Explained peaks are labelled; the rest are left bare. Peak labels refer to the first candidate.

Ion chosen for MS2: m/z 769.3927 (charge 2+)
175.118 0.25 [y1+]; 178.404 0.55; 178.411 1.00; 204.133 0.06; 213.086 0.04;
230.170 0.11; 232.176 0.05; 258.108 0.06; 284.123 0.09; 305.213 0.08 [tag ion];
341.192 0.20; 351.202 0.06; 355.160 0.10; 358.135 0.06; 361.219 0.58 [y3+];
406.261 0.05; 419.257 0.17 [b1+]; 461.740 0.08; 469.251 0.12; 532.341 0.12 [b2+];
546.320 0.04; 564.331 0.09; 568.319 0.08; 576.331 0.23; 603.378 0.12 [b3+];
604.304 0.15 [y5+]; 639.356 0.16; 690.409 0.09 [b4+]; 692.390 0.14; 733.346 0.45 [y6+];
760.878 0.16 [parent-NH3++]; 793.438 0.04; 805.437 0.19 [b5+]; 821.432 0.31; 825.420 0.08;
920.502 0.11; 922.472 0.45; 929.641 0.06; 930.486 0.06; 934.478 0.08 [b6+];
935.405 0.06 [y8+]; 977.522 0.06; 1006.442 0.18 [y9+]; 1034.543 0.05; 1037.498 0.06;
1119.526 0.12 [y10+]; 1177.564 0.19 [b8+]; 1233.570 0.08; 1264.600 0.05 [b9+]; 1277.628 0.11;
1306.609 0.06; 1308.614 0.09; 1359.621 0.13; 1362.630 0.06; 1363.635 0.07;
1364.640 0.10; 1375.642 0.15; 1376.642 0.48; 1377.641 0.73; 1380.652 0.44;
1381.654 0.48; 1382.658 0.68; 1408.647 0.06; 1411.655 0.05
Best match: [+304.2071]-NLASDEQDSVR, 99%
Molecular formula: C56[13C]7H105N17[15N]2O25 | Theoretical neutral mass: 1536.7705 Da | Precursor error: +0.3 ppm | Intensity explained: 26% | Bond coverage: 9 of 10 | From protein: Serine/threonine-protein phosphatase 2A 65 kDa regulatory subunit A alpha isoform (PPP2R1A, P30153) | Organism: Homo sapiens | Neutral mass: 1536.771 Da | Peptide ends: one end was not made by the enzyme | Order not shown by the fragments: Q7-D8

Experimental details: Organism: Homo sapiens. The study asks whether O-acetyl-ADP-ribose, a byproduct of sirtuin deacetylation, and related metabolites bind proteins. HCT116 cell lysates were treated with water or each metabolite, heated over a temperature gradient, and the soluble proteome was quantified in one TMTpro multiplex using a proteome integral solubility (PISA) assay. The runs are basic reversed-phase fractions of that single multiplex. Recorded for this sample: strain: HCT116; material: cell lysate; extract: soluble fraction after 48-58 °C heat gradient; multiplexed treatments: water control, O-acetyl-ADP-ribose, ADP-ribose, nicotinamide, NAD, AMP (1 mM each). Enzyme used for proteolysis: trypsin. Instrument = Orbitrap Fusion Lumos; fragmentation = HCD.